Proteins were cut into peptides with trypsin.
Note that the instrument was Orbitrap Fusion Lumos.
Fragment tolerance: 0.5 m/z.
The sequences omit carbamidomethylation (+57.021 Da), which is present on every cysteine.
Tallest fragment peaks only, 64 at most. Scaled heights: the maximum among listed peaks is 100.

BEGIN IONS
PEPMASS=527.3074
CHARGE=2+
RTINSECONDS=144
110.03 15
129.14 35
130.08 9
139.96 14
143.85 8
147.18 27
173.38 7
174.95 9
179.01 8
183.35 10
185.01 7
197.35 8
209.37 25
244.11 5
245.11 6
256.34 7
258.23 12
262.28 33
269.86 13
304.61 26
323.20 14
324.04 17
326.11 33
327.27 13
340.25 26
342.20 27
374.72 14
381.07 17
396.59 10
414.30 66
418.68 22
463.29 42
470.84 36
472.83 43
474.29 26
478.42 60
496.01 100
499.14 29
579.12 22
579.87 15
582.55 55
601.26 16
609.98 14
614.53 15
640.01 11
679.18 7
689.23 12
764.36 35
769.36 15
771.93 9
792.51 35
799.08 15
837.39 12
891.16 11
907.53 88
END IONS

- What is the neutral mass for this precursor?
  Mass (neutral) 1052.600 Da, computed as (m/z − 1.00728) × 2.

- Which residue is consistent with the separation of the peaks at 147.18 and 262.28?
  Measured gap 115.10 versus residue mass 115.03: a match to aspartate (D).

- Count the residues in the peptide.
  9 amino acid residues.

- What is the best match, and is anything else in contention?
  KREPAPLDK
Certainty: secure
Lower-ranked matches: nothing close

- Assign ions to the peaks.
  907.53 b8, 414.30 b3, 463.29 y8++, 792.51 b7, 129.14 y1-H2O, 262.28 y2, 147.18 y1, 340.25 b6++, 769.36 y7, 256.34 b4++, 245.11 y2-NH3, 244.11 y2-H2O

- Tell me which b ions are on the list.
  b3, b4, b6, b7 and b8.

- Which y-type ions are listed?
  y1, y2, y7 and y8.

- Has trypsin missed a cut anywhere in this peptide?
  Missed cleavage count: 2; located after K1 and R2.